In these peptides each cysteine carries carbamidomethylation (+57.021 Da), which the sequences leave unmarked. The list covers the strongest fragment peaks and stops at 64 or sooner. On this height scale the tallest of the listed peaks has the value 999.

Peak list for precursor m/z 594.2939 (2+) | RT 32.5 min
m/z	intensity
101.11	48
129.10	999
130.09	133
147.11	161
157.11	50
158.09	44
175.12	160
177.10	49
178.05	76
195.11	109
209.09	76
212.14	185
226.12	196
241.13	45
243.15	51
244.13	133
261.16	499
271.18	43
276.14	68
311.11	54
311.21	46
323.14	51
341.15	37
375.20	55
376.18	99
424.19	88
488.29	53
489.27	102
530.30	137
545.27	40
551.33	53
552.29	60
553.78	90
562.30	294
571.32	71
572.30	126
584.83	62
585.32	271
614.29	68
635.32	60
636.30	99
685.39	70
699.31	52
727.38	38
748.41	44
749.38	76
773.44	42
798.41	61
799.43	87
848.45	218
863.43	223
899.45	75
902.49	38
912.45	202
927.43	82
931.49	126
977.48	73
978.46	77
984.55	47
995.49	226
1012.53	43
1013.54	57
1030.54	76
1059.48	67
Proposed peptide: KM(ox)YLM(ox)LDNK
Estimated confidence: 0.99
Theoretical neutral mass: 1186.5726 Da | Bond coverage: 8 of 8 | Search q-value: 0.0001
Peaks accounted for: 101.11 a1; 129.10 y1-H2O; 130.09 y1-NH3; 147.11 y1; 212.14 b2-CH4SO; 243.15 y2-H2O; 244.13 y2-NH3; 261.16 y2; 276.14 b2; 375.20 y6 2+; 376.18 y3; 424.19 int(M(ox)YL); 488.29 b4-CH4SO; 489.27 y4; 552.29 b4; 562.30 precursor-CH4SO 2+; 572.30 y5-CH4SO; 635.32 b5-CH4SO; 636.30 y5; 685.39 y6-CH4SO; 699.31 b5; 748.41 b6-CH4SO; 749.38 y6; 848.45 y7-CH4SO; 863.43 b7-CH4SO; 912.45 y7; 927.43 b7; 977.48 b8-CH4SO; 995.49 y8-CH4SO; 1059.48 y8

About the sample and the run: The proteins were cleaved with trypsin. Recorded with HCD fragmentation (instrument: Q Exactive).